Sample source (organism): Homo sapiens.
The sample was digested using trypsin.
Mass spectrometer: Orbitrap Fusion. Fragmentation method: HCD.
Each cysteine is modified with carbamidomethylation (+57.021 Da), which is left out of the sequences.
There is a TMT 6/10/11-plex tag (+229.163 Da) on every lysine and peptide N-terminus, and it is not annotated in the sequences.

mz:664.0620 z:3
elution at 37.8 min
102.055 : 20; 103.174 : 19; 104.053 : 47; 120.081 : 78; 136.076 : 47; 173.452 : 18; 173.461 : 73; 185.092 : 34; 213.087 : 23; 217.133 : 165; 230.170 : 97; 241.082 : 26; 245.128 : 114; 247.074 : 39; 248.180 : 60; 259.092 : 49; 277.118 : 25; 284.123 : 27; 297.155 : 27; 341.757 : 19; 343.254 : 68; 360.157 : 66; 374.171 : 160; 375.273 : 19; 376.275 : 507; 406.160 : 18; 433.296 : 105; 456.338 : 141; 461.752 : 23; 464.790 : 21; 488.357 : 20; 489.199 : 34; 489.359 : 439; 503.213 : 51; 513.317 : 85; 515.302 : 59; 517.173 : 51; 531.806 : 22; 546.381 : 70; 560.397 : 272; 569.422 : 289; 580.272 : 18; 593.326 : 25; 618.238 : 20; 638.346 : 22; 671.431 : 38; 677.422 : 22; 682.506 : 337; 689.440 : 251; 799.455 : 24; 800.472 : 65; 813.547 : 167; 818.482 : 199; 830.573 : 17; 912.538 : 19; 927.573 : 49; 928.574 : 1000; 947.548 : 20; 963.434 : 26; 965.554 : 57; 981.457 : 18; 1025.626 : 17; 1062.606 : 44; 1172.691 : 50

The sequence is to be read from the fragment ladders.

The uncharged mass of the precursor at m/z 664.0620 (3+) is 1989.164 Da.

y series, reading in from the C-terminus, initial value water plus a proton (19.018):
y1 376.275: +357.257 = K(+229.16)
y2 489.359: +113.084 = L/I
y3 560.397: +71.038 = A
y4 689.440: +129.043 = E
y5 818.482: +129.042 = E
y6 965.554: +147.072 = F
y7 1062.606: +97.052 = P
End of the y ladder to MH+: 927.57 = a gap that this step does not resolve

b series, N-terminal end first, starting from the mass of a proton (1.007):
b1 343.254: +342.247 = L/I with the terminal +229.16
b2 456.338: +113.084 = L/I
b3 569.422: +113.084 = L/I
b4 682.506: +113.084 = L/I
b5 813.547: +131.041 = M
b6 928.574: +115.027 = D
b7 1025.626: +97.052 = P
b8 1172.691: +147.065 = F

With a calculated mass of 1989.163 Da, LIILMDPFEEALK is the matched peptide. Caveat: nothing in these steps tells L from I.

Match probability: 99%
Peak identities: 376.275 [y1] | 489.359 [y2] | 560.397 [y3] | 689.440 [y4] | 818.482 [y5] | 965.554 [y6] | 1062.606 [y7] | 531.806 [y7 2+] | 343.254 [b1] | 456.338 [b2] | 569.422 [b3] | 682.506 [b4] | 813.547 [b5] | 928.574 [b6] | 1025.626 [b7] | 1172.691 [b8] | 671.431 [y4-H2O] | 800.472 [y5-H2O] | 947.548 [y6-H2O] | 185.092 [internal DP-CO] | 213.087 [internal DP] | 217.133 [internal PF-CO] | 241.082 [internal EE-H2O] | 245.128 [internal PF] | 247.074 [internal MD] | 259.092 [internal EE] | 277.118 [internal FE] | 360.157 [internal LMD] | 374.171 [internal PFE] | 406.160 [internal FEE] | 489.199 [internal DPFE] | 503.213 [internal PFEE] | 102.055 [immonium E] | 104.053 [immonium M] | 120.081 [immonium F] | 230.170 [cleaved tag]